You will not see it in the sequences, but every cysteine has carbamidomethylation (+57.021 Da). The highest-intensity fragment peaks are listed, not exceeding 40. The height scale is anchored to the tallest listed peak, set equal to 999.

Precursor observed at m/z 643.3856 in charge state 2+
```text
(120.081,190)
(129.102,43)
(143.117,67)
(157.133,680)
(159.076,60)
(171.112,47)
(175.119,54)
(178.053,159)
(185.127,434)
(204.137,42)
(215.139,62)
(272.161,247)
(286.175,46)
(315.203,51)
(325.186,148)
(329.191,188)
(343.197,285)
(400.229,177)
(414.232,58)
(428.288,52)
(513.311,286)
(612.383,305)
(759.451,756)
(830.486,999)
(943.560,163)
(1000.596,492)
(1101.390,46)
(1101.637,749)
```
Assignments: {"175.119": "y1", "329.191": "y3", "400.229": "y4", "513.311": "y5", "612.383": "y6", "759.451": "y7", "830.486": "y8", "943.560": "y9", "1000.596": "y10", "1101.637": "y11", "185.127": "b2", "286.175": "b3", "343.197": "b4", "325.186": "b4-H2O", "157.133": "a2", "315.203": "a4", "143.117": "internal-GL-CO", "159.076": "internal-TG", "171.112": "internal-GL", "215.139": "internal-IT", "272.161": "internal-ITG", "120.081": "imm. F"}
Putative peptide: AITGLAFVLAGPR
Confidence: 0.99
Elemental formula: C60H100N16O15
Monoisotopic mass: 1284.7554 Da
Error: +1.0 ppm
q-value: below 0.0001
Protein: Putative aminodehydroquinate synthase (rifG, G0FS62)
Protein positions: 302-314
Precursor neutral mass: 1284.757 Da
Order taken from the database: A1-I2, G11-P12

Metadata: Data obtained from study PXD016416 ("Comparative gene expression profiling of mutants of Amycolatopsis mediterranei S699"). This sample is of Amycolatopsis mediterranei S699 origin. The sample: material: cells. The peptides come from proteins digested with trypsin. Acquisition instrument: Q Exactive.